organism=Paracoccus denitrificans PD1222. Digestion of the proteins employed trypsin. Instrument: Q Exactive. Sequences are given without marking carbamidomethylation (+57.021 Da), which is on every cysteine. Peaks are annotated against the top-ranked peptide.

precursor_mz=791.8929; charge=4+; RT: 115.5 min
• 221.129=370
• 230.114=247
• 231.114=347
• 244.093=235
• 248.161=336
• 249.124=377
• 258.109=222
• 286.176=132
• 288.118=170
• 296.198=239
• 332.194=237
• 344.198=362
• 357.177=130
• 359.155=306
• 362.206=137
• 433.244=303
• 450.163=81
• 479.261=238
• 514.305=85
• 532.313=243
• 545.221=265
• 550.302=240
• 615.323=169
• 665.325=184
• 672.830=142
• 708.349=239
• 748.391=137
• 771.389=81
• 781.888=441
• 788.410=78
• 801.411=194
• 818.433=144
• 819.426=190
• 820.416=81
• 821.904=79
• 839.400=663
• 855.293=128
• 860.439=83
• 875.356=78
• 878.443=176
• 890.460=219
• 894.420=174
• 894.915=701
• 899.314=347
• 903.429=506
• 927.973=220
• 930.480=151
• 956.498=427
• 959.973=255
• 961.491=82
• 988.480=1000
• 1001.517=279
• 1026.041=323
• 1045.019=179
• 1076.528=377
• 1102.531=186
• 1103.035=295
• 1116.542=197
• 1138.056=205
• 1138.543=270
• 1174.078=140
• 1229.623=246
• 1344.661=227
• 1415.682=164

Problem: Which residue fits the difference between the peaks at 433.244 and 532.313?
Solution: The two peaks differ by 99.069; this matches valine (V), residue mass 99.068.

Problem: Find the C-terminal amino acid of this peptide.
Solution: Lysine [K].

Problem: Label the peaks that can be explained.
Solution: a2 (221.129), b2-H2O (231.114), internal QD (244.093), b2 (249.124), internal DAA (258.109), internal TLA (286.176), internal TDA (288.118), y3 (332.194), b3-H2O (344.198), internal IQD (357.177), internal TDAA (359.155), b3 (362.206), b4 (433.244), y4 (479.261), b5-H2O (514.305), b5 (532.313), y5 (550.302), y11^2+ (615.323), y6 (665.325), y12^2+ (672.830), y13^2+ (708.349), b7 (748.391), y14^2+ (781.888), b8-H2O (801.411), b8 (819.426), y15^2+ (839.400), b9 (890.460), y16-H2O^2+ (894.420), y16-NH3^2+ (894.915), y16^2+ (903.429), y8 (930.480), y17^2+ (959.973), b10 (961.491), y18^2+ (988.480), y9 (1001.517), y19^2+ (1045.019), b11 (1076.528), y20^2+ (1102.531), y20^2+ iso1 (1103.035), y10 (1116.542), y21^2+ (1138.056), y11 (1229.623), y12 (1344.661), y13 (1415.682)

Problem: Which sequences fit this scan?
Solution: FTLAVTDAAADLGIQDFADLDAHKDAFQGK - 0.99

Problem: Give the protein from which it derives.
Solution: Substrate-binding region of ABC-type glycine betaine transport system (Pden_2285, A1B4D2), residues 113 to 142.

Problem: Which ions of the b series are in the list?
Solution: b2, b3, b4, b5, b7, b8, b9, b10 and b11.

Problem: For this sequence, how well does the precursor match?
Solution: Calculation gives m/z 791.8938, hence an error of -1.2 ppm.